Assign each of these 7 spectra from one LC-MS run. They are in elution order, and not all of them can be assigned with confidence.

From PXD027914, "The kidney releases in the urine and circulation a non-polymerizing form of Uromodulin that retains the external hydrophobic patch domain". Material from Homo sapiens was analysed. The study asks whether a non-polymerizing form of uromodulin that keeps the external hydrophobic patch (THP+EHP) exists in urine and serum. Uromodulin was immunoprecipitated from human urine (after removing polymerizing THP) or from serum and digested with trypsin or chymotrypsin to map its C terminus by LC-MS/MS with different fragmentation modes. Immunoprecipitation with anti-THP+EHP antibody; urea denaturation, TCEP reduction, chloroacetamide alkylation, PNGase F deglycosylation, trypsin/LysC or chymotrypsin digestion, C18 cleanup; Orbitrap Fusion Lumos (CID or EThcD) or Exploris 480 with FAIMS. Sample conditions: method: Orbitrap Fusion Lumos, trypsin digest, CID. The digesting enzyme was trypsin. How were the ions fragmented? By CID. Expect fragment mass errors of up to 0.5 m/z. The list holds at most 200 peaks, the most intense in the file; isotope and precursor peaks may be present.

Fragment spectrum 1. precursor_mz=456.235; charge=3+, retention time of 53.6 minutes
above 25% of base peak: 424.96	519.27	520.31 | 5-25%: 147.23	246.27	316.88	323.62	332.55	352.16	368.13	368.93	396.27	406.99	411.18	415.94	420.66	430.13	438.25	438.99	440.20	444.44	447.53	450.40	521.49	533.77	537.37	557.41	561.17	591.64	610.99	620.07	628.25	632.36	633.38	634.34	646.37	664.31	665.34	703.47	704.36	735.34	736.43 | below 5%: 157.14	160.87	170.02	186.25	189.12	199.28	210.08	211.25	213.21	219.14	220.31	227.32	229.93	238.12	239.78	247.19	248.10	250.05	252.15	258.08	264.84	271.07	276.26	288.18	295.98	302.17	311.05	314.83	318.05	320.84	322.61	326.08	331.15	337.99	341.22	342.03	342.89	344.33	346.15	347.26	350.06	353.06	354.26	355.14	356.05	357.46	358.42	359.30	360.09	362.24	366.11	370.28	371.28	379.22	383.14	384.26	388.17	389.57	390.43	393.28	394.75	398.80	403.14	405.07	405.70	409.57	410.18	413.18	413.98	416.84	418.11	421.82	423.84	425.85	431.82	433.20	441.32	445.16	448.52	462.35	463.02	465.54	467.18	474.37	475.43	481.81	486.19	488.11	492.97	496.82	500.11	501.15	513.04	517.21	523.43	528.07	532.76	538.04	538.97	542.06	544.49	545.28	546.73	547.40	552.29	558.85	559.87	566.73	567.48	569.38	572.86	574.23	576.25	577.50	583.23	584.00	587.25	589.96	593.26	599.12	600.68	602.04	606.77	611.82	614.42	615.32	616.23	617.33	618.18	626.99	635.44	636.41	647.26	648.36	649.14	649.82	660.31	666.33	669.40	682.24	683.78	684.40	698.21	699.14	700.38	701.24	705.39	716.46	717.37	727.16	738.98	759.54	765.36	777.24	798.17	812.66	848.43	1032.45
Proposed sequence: STSESTAALGCLVK 0.99
Molecular formula: C56H99N15O22S
Theoretical neutral mass: 1365.6810 Da
Matched peaks: y1 (147.23) | y2 (246.27) | y4 (462.35) | y5 (519.27) | y6 (632.36) | y7 (703.47) | y9++ (438.25) | b2 (189.12) | b6 (593.26) | b7 (664.31) | b7++ (332.55) | b8 (735.34) | b8++ (368.13) | b9++ (424.96) | b13++ (610.99) | b7-H2O++ (323.62) | b10-H2O++ (444.44) | y5 iso1 (520.31) | y6 iso1 (633.38) | y7 iso1 (704.36) | b8 iso1 (736.43)

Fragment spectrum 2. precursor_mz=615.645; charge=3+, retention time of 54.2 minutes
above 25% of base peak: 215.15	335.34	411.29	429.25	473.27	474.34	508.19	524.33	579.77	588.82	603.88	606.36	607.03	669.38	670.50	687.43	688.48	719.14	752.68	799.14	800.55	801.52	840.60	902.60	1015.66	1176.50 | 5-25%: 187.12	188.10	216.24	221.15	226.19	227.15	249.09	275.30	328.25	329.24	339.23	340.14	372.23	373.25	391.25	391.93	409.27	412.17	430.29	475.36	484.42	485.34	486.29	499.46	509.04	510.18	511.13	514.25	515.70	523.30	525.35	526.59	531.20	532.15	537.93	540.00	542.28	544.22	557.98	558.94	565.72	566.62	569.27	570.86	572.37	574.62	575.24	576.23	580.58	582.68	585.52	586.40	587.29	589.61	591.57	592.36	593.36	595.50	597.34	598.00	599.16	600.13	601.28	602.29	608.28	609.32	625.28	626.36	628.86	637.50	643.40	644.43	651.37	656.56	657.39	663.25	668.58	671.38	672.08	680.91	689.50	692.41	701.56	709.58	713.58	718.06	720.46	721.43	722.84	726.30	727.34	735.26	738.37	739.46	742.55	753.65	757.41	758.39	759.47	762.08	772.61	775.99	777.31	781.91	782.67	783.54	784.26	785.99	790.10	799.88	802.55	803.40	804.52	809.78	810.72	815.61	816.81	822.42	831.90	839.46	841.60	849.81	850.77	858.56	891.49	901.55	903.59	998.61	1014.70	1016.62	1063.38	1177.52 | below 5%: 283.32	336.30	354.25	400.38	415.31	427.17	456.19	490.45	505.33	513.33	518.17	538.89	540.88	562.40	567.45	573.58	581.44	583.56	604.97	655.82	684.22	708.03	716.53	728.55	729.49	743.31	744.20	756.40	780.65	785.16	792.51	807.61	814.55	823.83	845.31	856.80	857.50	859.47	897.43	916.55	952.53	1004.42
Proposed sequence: FTC[Carbamidomethyl]TVTHTDLPSPLKQ 0.99
Molecular formula: C81H129N21O26S
Theoretical neutral mass: 1843.9138 Da
Matched peaks: y4 (485.34) | y5 (572.37) | y6 (669.38) | y8 (897.43) | y9 (998.61) | y12++ (668.58) | y13++ (719.14) | y14++ (799.14) | b2 (249.09) | b3 (409.27) | b9 (1063.38) | b9++ (532.15) | b10 (1176.50) | b10++ (588.82) | b12++ (680.91) | b14++ (785.99) | b10-H2O++ (579.77) | a2 (221.15) | y15++ or b15++ (849.81) | y4 iso1 (486.29) | y6 iso1 (670.50) | b10 iso1 (1177.52)

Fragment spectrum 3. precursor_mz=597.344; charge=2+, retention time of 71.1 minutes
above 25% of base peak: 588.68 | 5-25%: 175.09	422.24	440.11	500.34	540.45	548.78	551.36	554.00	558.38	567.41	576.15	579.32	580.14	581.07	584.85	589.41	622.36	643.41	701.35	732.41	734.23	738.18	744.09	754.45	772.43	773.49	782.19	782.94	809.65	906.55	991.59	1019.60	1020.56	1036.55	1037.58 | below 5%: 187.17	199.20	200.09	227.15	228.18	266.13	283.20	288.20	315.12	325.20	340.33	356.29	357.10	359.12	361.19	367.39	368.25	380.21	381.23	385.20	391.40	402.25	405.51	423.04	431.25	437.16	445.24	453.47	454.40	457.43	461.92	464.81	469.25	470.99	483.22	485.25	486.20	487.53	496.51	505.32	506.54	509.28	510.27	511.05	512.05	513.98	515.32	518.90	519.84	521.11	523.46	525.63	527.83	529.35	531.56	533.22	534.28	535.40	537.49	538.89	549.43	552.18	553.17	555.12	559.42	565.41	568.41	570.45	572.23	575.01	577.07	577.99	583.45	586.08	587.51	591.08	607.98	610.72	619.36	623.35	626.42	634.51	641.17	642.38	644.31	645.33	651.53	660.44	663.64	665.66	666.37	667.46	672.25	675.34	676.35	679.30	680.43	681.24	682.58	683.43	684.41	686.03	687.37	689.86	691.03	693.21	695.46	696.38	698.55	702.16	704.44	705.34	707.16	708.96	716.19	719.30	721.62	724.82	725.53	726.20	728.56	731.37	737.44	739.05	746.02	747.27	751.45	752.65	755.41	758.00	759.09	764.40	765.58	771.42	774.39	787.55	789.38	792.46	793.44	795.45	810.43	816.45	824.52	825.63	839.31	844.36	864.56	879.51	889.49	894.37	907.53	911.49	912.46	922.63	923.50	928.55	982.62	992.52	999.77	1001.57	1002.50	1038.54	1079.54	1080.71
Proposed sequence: PPAREQLNLR 0.99
Molecular formula: C51H88N18O15
Theoretical neutral mass: 1192.6677 Da
Matched peaks: y1 (175.09) | y2 (288.20) | y3 (402.25) | y4 (515.32) | y5 (643.41) | y6 (772.43) | y9++ (548.78) | b4 (422.24) | b5 (551.36) | b6 (679.30) | b7 (792.46) | b8 (906.55) | b9 (1019.60) | y3-NH3 (385.20) | y6-H2O (754.45) | b5-NH3 (534.28) | b8-NH3 (889.49) | a9 (991.59) | precursor-H2O++ (588.68) | b4 iso1 (423.04) | b5 iso1 (552.18) | y5 iso1 (644.31) | b6 iso1 (680.43) | y6-H2O iso1 (755.41) | y6 iso1 (773.49) | b7 iso1 (793.44) | b8 iso1 (907.53) | b9 iso1 (1020.56)

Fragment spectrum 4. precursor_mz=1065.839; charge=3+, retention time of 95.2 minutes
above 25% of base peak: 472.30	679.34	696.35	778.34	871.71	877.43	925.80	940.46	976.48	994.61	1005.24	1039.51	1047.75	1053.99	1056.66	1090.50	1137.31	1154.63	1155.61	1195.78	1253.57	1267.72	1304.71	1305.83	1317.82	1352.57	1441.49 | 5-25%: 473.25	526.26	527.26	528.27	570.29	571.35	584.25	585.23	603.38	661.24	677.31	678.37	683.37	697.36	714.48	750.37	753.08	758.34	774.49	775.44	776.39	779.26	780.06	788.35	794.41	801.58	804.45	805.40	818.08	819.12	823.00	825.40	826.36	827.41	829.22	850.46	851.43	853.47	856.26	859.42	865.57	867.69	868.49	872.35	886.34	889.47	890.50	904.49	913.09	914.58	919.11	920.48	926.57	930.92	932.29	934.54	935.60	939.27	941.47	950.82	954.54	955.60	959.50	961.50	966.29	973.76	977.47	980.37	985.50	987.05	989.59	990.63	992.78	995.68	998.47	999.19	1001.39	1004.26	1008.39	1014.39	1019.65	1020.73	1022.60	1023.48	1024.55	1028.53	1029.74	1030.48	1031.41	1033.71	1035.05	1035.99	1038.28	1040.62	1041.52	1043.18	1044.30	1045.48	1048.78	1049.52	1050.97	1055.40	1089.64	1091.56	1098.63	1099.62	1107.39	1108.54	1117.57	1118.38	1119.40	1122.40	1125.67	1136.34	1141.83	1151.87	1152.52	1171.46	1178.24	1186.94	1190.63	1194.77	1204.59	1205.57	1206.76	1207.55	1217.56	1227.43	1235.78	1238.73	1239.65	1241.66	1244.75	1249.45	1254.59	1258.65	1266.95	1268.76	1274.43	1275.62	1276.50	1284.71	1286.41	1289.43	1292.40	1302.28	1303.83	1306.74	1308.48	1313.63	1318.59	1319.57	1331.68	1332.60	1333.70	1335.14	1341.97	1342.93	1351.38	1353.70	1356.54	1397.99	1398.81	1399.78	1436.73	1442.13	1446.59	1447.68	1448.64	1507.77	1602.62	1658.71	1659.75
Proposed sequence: VTISC[Carbamidomethyl]TGSSSNIGAGYDVHWYQQ[Deamidated]LPGTAPK 0.40; alternatively VTISC[Carbamidomethyl]TGSSSNIGAGYDVHWYQ[Deamidated]QLPGTAPK 0.35
The fragments leave the site open.
Matched peaks (first sequence): y6 (570.29) | y7 (683.37) | y9 (940.46) | y16++ (930.92) | y20++ (1108.54) | y22++ (1195.78) | y24++ (1267.72) | b10 (980.37) | b16++ (778.34) | b24++ (1313.63) | b27++ or y27++ (1441.49) | y9 iso1 (941.47)

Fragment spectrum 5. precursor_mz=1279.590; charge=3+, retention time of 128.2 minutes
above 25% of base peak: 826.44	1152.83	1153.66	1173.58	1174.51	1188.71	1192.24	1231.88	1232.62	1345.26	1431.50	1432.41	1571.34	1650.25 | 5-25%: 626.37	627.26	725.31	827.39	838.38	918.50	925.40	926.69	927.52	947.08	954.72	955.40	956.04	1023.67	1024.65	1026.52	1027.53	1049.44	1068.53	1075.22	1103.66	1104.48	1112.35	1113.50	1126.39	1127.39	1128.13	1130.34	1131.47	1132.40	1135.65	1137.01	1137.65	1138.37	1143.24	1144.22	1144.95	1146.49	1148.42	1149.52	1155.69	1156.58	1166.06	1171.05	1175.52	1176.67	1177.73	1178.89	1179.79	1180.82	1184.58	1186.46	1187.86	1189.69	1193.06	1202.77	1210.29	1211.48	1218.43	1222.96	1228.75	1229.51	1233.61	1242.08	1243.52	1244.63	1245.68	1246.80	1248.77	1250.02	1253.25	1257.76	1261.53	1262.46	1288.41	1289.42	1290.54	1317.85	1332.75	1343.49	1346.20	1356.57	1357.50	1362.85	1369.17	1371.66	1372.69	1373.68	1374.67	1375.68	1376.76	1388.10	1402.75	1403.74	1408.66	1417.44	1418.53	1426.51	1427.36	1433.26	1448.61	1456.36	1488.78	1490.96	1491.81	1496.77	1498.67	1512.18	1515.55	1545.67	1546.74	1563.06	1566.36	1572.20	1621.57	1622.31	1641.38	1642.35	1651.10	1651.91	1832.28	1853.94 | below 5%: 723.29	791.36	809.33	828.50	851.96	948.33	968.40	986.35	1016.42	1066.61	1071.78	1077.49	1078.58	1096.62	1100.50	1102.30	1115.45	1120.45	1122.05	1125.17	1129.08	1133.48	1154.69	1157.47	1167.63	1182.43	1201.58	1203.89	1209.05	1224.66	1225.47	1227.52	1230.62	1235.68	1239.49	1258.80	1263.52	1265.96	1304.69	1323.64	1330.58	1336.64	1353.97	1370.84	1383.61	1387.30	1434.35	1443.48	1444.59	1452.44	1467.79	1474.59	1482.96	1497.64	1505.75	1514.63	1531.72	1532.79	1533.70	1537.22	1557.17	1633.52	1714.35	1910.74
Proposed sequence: FDFQGTC[Carbamidomethyl]EYLLSAPC[Carbamidomethyl]HGPPLGAEN[Deamidated]FTVTVAN[Deamidated]EHR 0.30
Matched peaks: y11 (1289.42) | y12 (1418.53) | y14 (1546.74) | y17 (1853.94) | y17++ (927.52) | y18++ (956.04) | y19++ (1024.65) | y21++ (1152.83) | y22++ (1188.71) | y23++ (1231.88) | y25++ (1345.26) | y26++ (1426.51) | y28++ (1571.34) | y29++ (1621.57) | y30++ (1650.25) | y32+++ (1192.24) | b9 (1148.42) | b10 (1261.53) | b11 (1374.67) | b22++ (1210.29) | b10-H2O (1243.52) | b11-H2O (1356.57) | b13-NH3 (1515.55) | b30++ or y30-H2O++ (1641.38) | b10 iso1 (1262.46) | y11 iso1 (1290.54) | b11 iso1 (1375.68)

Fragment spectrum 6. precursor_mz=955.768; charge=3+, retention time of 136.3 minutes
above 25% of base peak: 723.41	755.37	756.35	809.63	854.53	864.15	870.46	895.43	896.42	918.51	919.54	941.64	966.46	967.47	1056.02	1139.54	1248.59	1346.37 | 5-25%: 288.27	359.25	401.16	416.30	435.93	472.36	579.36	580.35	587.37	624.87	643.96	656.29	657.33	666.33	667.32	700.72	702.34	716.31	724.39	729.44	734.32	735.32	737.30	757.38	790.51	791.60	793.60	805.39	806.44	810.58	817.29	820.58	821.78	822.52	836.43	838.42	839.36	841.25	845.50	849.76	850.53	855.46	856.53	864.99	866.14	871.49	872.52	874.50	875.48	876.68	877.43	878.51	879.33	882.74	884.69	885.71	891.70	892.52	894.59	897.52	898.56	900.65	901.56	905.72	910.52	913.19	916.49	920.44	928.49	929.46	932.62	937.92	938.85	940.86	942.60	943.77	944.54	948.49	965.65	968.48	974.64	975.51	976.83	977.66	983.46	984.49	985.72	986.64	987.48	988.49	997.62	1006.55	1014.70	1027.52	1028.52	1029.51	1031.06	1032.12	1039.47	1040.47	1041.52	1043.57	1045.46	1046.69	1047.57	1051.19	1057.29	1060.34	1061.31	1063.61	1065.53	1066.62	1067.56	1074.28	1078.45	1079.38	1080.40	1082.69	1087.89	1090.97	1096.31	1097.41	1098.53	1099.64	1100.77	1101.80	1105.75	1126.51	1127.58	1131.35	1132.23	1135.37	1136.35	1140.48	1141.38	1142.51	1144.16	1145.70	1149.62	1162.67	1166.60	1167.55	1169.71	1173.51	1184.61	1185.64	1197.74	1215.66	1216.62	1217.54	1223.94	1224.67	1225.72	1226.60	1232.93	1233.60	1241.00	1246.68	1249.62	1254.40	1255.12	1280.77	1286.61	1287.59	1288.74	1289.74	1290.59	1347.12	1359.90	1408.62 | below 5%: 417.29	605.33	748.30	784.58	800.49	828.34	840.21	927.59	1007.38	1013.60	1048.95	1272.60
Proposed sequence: VPSSYAEALC[Carbamidomethyl]GLC[Carbamidomethyl]GNFN[Ammonia-loss]GDPADDLALR 0.70
Matched peaks: y2 (288.27) | y3 (359.25) | y4 (472.36) | y6 (702.34) | y8 (870.46) | y11 (1139.54) | y12 (1286.61) | y14++ (729.44) | y15++ (809.63) | y17++ (894.59) | y18++ (974.64) | y19++ (1031.06) | y20++ (1066.62) | y22++ (1166.60) | b6 (605.33) | b7 (734.32) | b8 (805.39) | b9 (918.51) | b10 (1078.45) | b11 (1135.37) | b12 (1248.59) | b13 (1408.62) | b16++ (864.15) | b18++ (940.86) | b25++ (1289.74) | b26++ (1346.37) | b7 iso1 (735.32) | b8 iso1 (806.44) | y8 iso1 (871.49) | b9 iso1 (919.54) | b10 iso1 (1079.38) | b11 iso1 (1136.35) | y11 iso1 (1140.48) | b12 iso1 (1249.62) | y12 iso1 (1287.59)

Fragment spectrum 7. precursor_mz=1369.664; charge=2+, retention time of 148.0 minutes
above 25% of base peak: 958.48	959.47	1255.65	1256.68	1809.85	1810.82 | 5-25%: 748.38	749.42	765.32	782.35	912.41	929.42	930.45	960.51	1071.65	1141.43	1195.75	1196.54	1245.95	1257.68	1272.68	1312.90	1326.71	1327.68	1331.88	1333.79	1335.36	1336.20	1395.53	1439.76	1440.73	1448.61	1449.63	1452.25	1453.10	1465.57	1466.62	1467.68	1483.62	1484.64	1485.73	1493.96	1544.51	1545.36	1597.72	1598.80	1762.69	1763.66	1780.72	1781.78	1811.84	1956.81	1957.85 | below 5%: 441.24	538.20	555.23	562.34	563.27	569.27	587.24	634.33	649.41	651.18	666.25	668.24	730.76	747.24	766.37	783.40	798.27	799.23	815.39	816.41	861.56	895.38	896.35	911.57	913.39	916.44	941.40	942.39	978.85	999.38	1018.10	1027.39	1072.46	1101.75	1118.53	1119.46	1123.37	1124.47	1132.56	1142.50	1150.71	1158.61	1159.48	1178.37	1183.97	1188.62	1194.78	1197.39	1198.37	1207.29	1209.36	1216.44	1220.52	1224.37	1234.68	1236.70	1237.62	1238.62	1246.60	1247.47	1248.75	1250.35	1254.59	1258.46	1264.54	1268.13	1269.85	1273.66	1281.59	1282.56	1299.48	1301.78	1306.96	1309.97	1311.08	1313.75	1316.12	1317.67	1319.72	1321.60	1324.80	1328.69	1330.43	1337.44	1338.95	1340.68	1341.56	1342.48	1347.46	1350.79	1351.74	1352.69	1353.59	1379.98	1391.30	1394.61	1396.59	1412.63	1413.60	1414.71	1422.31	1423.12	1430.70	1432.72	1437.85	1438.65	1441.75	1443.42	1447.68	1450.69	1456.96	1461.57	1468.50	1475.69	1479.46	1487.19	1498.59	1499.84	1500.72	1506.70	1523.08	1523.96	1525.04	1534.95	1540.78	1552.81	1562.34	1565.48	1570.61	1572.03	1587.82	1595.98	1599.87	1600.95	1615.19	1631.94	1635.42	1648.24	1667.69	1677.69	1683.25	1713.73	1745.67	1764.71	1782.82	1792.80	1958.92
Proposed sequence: NPNNDQVFPN[Deamidated]GTLAPSIPIWGGSWR 0.98
Molecular formula: C124H180N34O37
Theoretical neutral mass: 2737.3249 Da
Protein: IgGFc-binding protein (FCGBP, Q9Y6R7)
Matched peaks: y5 (562.34) | y6 (748.38) | y7 (861.56) | y8 (958.48) | y9 (1071.65) | y10 (1158.61) | y11 (1255.65) | y12 (1326.71) | y13 (1439.76) | y15 (1597.72) | y17 (1809.85) | y18 (1956.81) | y24++ (1312.90) | b5 (555.23) | b7 (782.35) | b8 (929.42) | b10 (1141.43) | b12 (1299.48) | b13 (1412.63) | b14 (1483.62) | b16 (1667.69) | b17 (1780.72) | y11-NH3 (1238.62) | b6-NH3 (666.25) | b7-NH3 (765.32) | b8-NH3 (912.41) | b10-H2O (1123.37) | b12-H2O (1281.59) | b12-NH3 (1282.56) | b13-NH3 (1395.53) | b14-H2O (1465.57) | b14-NH3 (1466.62) | y5 iso1 (563.27) | y6 iso1 (749.42) | b7-NH3 iso1 (766.37) | b7 iso1 (783.40) | b8-NH3 iso1 (913.39) | b8 iso1 (930.45) | y8 iso1 (959.47) | y9 iso1 (1072.46) | b10 iso1 (1142.50) | y10 iso1 (1159.48) | y11 iso1 (1256.68) | y12 iso1 (1327.68) | b13-NH3 iso1 (1396.59) | b13 iso1 (1413.60) | y13 iso1 (1440.73) | b14-NH3 iso1 (1467.68) | b14 iso1 (1484.64) | y15 iso1 (1598.80) | b17 iso1 (1781.78) | y17 iso1 (1810.82) | y18 iso1 (1957.85)